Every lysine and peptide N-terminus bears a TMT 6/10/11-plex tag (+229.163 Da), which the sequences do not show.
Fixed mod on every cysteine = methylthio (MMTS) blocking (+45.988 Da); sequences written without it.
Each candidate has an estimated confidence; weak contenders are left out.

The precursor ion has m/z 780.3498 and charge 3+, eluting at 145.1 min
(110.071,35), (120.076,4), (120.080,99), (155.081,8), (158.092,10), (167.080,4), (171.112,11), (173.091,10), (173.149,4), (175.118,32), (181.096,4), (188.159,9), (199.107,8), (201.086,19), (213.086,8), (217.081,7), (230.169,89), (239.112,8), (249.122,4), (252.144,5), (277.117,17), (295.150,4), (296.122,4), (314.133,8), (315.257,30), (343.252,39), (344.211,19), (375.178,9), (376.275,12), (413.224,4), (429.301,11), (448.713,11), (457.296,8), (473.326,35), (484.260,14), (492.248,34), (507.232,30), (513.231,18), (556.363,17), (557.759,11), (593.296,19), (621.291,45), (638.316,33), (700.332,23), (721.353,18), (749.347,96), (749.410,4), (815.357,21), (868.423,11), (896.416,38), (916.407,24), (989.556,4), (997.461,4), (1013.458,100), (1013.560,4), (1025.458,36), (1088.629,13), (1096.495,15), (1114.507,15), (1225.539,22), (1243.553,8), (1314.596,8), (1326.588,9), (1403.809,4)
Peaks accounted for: 175.118: y1, 413.224: y3, 484.260: y4, 700.332: y6, 815.357: y7, 916.407: y8, 1013.458: y9, 507.232: y9++, 1114.507: y10, 557.759: y10++, 1243.553: y11, 1314.596: y12, 343.252: b1, 492.248: b2, 621.291: b3, 749.347: b4, 896.416: b5, 1025.458: b6, 1096.495: b7, 1225.539: b8, 1326.588: b9, 158.092: y1-NH3, 295.150: y2-NH3, 315.257: a1, 593.296: a3, 721.353: a4, 868.423: a5, 997.461: a6, 155.081: int AT-H2O, 171.112: int TP-CO, 173.091: int AT, 181.096: int TP-H2O, 199.107: int TP, 201.086: int EA, 217.081: int TD, 239.112: int TH, 249.122: int FE-CO, 277.117: int FE, 296.122: int PTD-H2O, 314.133: int PTD, 110.071: immonium H, 120.080: immonium F, 230.169: whole tag
Interpretation: ICEQFEAETPTDSEATHR [0.99]
Chemical formula: C94[13C]4H152N25[15N]O36S2; Theoretical neutral mass: 2338.0409 Da; Explained intensity: 82%; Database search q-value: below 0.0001

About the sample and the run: The study's record names Mus musculus and Rattus norvegicus. Enzyme: trypsin. The mass spectrometer was Q Exactive HF.